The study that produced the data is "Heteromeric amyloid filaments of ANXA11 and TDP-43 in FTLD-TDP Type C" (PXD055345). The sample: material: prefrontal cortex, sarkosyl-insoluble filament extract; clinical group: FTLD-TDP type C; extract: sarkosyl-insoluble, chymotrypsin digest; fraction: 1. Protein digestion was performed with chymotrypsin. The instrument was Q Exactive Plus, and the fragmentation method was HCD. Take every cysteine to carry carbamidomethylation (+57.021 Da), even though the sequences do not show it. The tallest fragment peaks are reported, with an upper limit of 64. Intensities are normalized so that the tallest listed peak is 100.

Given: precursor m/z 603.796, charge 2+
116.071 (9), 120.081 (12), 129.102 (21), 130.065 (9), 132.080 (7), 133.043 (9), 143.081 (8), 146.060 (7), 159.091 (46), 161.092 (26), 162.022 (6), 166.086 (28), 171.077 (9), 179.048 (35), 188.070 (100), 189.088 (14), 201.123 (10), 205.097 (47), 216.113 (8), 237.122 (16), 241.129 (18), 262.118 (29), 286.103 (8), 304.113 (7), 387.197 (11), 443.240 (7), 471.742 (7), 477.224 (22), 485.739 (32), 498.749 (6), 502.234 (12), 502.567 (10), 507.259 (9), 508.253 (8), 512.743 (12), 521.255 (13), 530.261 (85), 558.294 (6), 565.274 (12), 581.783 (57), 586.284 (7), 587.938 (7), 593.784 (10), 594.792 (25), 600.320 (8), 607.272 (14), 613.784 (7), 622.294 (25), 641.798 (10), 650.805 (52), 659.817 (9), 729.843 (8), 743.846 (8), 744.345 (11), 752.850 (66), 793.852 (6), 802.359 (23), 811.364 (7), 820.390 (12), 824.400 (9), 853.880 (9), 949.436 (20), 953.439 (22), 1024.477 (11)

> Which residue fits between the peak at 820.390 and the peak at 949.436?
The distance between the peaks is 129.046, which fits the residue mass of glutamate (E), 129.043.

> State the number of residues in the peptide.
The peptide has 11 residues.

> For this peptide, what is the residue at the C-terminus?
Residue: phenylalanine (F).

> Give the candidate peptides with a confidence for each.
TREGRPSGEAF
How sure: secure

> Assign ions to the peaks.
120.08 (immonium F), 166.09 (y1+), 237.12 (y2+), 241.13 (b2-NH3+), 387.20 (b3+), 477.22 (b9-NH3++), 485.74 (b9++), 512.74 (b10-NH3++), 521.26 (b10++), 594.79 (precursor-H2O++), 600.32 (b5+), 607.27 (y6+), 820.39 (y8+), 824.40 (b8-NH3+), 949.44 (y9+), 953.44 (b9-NH3+), 1024.48 (b10-NH3+)

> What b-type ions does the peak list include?
b3, b5, b9 and b10.

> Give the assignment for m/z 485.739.
m/z 485.739 is labelled b9++, which refers to the first 9 residues (TREGRPSGE), charge 2+.